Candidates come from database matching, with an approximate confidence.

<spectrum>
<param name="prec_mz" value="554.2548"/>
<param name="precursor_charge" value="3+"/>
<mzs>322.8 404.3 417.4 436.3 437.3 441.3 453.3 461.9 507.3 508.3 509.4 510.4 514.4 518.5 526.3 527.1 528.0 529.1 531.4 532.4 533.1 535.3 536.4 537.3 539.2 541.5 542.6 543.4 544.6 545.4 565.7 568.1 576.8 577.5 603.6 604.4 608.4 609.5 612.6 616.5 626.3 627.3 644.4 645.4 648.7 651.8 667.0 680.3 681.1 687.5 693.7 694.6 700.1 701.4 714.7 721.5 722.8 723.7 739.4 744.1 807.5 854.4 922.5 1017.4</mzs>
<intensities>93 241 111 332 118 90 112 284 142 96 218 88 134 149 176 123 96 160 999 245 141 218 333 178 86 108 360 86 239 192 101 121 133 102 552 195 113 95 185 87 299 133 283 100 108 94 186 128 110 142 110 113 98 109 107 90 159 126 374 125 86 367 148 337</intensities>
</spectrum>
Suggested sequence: TDYDMIDYLNELR, 0.99
Formula: C72H109N17O26S
Calculated mass: 1659.7450 Da
Share of listed intensity explained: 42%
Bond coverage: 8 of 12
Measured neutral mass: 1659.743 Da
Explained peaks: y3 (417.4) | y4 (531.4) | y5 (644.4) | y6 (807.5) | y6^2 (404.3) | y7 (922.5) | y7^2 (461.9) | y8^2 (518.5) | b5 (626.3) | b6 (739.4) | b7 (854.4) | b8 (1017.4) | b9^2 (565.7) | b11^2 (687.5) | b12^2 (744.1) | y4-17 (514.4) | b8^2 or y8-18^2 (509.4) | y4 isotope (532.4) | b5 isotope (627.3) | y5 isotope (645.4)

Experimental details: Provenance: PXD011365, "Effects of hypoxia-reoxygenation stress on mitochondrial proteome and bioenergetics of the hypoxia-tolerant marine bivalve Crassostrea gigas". Source organism: Magallana gigas. Experimental condition: material: gill mitochondria; extract: phosphoprotein-enriched mitochondrial proteins. Proteins were proteolysed with trypsin. Fragments were measured at unit resolution, so match them within 0.5 m/z.